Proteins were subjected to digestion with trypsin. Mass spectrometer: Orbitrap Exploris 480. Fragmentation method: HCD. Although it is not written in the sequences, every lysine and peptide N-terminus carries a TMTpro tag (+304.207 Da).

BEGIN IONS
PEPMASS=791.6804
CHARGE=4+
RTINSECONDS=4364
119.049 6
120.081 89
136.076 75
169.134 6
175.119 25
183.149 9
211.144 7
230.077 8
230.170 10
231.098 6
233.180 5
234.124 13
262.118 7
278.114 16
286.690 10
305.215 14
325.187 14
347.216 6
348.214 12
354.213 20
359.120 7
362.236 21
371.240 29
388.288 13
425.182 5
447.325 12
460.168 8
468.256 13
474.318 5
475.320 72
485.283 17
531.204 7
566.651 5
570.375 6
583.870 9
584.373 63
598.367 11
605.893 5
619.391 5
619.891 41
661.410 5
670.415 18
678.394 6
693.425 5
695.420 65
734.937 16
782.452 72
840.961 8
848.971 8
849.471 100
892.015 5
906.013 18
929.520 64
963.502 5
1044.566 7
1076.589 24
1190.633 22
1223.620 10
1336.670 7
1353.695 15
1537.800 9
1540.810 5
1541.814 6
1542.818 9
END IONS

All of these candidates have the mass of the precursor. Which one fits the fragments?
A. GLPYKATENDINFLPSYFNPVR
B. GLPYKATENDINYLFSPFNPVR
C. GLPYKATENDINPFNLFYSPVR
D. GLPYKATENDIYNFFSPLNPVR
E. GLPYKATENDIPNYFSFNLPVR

Option D, GLPYKATENDIYNFFSPLNPVR. For the b and y ions, the match counts are 12 for A, 15 for B, 11 for C, 20 for D and 12 for E.

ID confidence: secure
Fragment assignments:
120.081	F immonium
136.076	Y immonium
175.119	y1
183.149	internal LP-CO
211.144	internal LP
230.077	internal ND
231.098	internal TE
234.124	internal NF-CO
262.118	internal NF
278.114	internal YN
305.215	intact tag
325.187	internal PLN
348.214	y6++
354.213	y3-NH3
359.120	internal END
362.236	b1
371.240	y3
425.182	internal YNF
447.325	a2
460.168	internal TEND
468.256	y4-NH3
475.320	b2
485.283	y4
584.373	b5++
598.367	y5
619.891	b6++
661.410	b7-H2O++
670.415	b7++
678.394	y6-NH3
693.425	internal PYK
695.420	y6
734.937	b8++
782.452	y7
840.961	b10-NH3++
849.471	b10++
906.013	b11++
929.520	y8
1044.566	b13++
1076.589	y9
1190.633	y10
1336.670	y11-NH3
1353.695	y11